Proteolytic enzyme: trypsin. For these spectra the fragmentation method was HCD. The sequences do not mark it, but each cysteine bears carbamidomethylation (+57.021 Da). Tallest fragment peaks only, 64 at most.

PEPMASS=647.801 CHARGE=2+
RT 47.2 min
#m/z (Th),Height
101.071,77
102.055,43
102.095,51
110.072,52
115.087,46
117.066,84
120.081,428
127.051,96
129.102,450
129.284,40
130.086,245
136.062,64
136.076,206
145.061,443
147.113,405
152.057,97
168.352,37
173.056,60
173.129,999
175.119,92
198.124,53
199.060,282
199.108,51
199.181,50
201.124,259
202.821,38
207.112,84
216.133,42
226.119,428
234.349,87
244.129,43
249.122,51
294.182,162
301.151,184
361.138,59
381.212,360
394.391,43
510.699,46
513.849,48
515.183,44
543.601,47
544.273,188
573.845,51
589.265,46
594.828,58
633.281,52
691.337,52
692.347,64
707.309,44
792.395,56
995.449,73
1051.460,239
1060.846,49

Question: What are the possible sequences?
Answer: [+43.0058]-TVGSDTFYSFK (0.99)

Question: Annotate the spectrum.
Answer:
147.113 → y1
294.182 → y2
381.212 → y3
544.273 → y4
691.337 → y5
792.395 → y6
1051.460 → y9
145.061 → b1
244.129 → b2
301.151 → b3
129.102 → y1-H2O
130.086 → y1-NH3
226.119 → b2-H2O
117.066 → a1
216.133 → a2
249.122 → int. TF
120.081 → Imm-F
136.076 → Imm-Y